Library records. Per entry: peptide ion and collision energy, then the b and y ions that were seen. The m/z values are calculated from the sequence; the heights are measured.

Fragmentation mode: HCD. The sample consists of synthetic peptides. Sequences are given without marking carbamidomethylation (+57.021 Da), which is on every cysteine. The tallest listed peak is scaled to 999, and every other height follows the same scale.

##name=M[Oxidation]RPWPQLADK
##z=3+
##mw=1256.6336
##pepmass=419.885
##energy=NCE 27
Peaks
147.113: 240 "y1";
223.634: 20 "y4^2+";
262.140: 519 "y2";
294.142: 160 "b4^2+";
304.144: 110 "b2";
333.177: 340 "y3";
336.190: 500 "y6^2+";
342.668: 110 "b5^2+";
401.197: 40 "b3";
406.697: 40 "b6^2+";
446.261: 559 "y4";
463.239: 30 "b7^2+";
555.806: 30 "y9^2+";
574.320: 220 "y5";
587.276: 999 "b4";
671.372: 460 "y6";
812.387: 90 "b6"
$$$$

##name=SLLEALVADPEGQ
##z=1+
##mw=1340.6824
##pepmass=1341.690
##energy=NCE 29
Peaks
147.076: 10 "y1";
201.123: 30 "b2";
204.098: 40 "y2";
314.207: 70 "b3";
333.140: 20 "y3";
430.193: 999 "y4";
443.250: 120 "b4";
514.287: 569 "b5";
545.220: 290 "y5";
616.257: 110 "y6";
627.371: 689 "b6";
715.326: 110 "y7";
726.440: 350 "b7";
797.477: 110 "b8";
828.410: 70 "y8";
899.447: 20 "y9";
912.504: 70 "b9";
1195.620: 10 "b12"
$$$$

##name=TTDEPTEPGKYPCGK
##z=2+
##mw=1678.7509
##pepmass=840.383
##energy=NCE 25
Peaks
318.130: 91 "b3";
447.172: 272 "b4";
461.218: 454 "y4";
617.300: 908 "y11^2+";
624.281: 182 "y5";
681.822: 363 "y12^2+";
739.335: 272 "y13^2+";
774.315: 272 "b7";
906.450: 999 "y8";
1219.548: 272 "b11";
1233.593: 636 "y11"
$$$$

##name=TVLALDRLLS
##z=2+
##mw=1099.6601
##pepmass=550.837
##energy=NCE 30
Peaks
106.050: 30 "y1";
201.123: 809 "b2";
219.134: 40 "y2";
314.207: 210 "b3";
358.719: 10 "y6^2+";
385.245: 110 "b4";
441.774: 20 "b8^2+";
450.779: 40 "y8^2+";
488.319: 70 "y4";
498.316: 20 "b9^2+";
603.346: 190 "y5";
716.430: 430 "y6";
769.457: 100 "b7";
787.467: 609 "y7";
882.541: 190 "b8";
900.551: 999 "y8";
995.625: 20 "b9"
$$$$

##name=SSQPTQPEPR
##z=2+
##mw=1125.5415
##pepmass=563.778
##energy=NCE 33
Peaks
175.071: 40 "b2";
272.172: 170 "y2";
303.130: 30 "b3";
412.717: 200 "y7^2+";
476.746: 10 "y8^2+";
498.267: 350 "y4";
626.326: 50 "y5";
629.289: 10 "b6";
727.373: 80 "y6";
824.426: 999 "y7";
952.485: 20 "y8"
$$$$

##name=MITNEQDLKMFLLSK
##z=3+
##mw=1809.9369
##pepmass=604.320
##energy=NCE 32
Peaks
147.113: 140 "y1";
234.145: 410 "y2";
245.132: 220 "b2";
346.180: 30 "b3";
347.229: 150 "y3";
433.762: 20 "y7^2+";
460.313: 70 "y4";
490.304: 70 "y8^2+";
547.818: 10 "y9^2+";
607.381: 80 "y5";
611.847: 70 "y10^2+";
676.368: 120 "y11^2+";
733.390: 240 "y12^2+";
738.422: 200 "y6";
783.913: 999 "y13^2+";
789.407: 40 "b13^2+";
840.455: 200 "y14^2+";
866.517: 110 "y7";
979.601: 70 "y8";
1094.628: 90 "y9";
1222.686: 70 "y10";
1351.729: 40 "y11"
$$$$

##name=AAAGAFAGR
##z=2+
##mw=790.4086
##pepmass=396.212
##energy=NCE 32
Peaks
143.081: 709 "b2";
175.119: 250 "y1";
214.119: 60 "b3";
225.627: 30 "y4^2+";
232.140: 90 "y2";
261.145: 10 "y5^2+";
271.140: 100 "b4";
303.178: 290 "y3";
342.177: 10 "b5";
450.246: 539 "y4";
521.283: 260 "y5";
578.305: 989 "y6";
649.342: 999 "y7";
720.379: 90 "y8"
$$$$

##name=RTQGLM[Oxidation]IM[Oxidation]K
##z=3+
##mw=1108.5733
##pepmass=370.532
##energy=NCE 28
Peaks
147.113: 190 "y1";
193.611: 70 "b3^2+";
204.120: 30 "y3^2+";
222.122: 50 "b4^2+";
258.156: 140 "b2";
294.148: 180 "y2";
334.180: 20 "y5^2+";
352.181: 20 "b6^2+";
386.215: 120 "b3";
407.232: 160 "y3";
443.236: 999 "b4";
554.268: 270 "y4";
556.320: 220 "b5";
703.356: 40 "b6";
724.373: 30 "y6"
$$$$

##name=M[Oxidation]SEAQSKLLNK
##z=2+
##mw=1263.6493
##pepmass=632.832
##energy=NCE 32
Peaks
147.113: 560 "y1";
235.075: 999 "b2";
261.156: 877 "y2";
364.117: 652 "b3";
374.240: 387 "y3";
435.154: 214 "b4";
451.277: 204 "y8^2+";
487.324: 357 "y4";
502.758: 41 "b9^2+";
515.798: 173 "y9^2+";
559.314: 173 "y10^2+";
563.213: 143 "b5";
615.419: 153 "y5";
650.245: 61 "b6";
702.451: 622 "y6";
778.340: 61 "b7";
830.509: 449 "y7";
891.424: 235 "b8";
901.547: 775 "y8";
1004.508: 224 "b9";
1030.589: 428 "y9";
1117.621: 214 "y10"
$$$$

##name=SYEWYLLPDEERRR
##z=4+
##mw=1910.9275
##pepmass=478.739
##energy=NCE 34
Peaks
175.119: 150 "y1";
244.164: 30 "y3^2+";
251.103: 60 "b2";
308.686: 30 "y4^2+";
319.834: 80 "y7^3+";
373.207: 160 "y5^2+";
380.145: 60 "b3";
430.720: 40 "y6^2+";
479.247: 999 "y7^2+";
535.789: 140 "y8^2+";
566.225: 40 "b4";
592.331: 90 "y9^2+";
673.862: 50 "y10^2+";
729.288: 30 "b5"
$$$$